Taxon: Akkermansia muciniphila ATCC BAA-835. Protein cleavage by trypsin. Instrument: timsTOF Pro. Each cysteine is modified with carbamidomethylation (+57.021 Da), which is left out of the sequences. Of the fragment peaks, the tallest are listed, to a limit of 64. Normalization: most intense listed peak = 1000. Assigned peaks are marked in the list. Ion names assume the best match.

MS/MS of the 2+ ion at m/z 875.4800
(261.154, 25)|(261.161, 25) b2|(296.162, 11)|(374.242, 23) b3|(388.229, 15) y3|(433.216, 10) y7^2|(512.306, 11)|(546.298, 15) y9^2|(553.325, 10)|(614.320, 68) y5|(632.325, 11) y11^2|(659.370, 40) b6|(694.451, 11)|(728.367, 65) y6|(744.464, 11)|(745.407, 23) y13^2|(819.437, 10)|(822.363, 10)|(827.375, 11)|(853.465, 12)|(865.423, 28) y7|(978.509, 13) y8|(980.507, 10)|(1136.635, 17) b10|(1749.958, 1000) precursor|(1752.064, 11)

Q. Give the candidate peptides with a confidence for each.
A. IFLIGDIIHNPEVNR
Match confidence: confident

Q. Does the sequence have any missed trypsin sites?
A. None.

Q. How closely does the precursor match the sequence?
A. The error is -6.8 ppm relative to the theoretical m/z of 875.4860.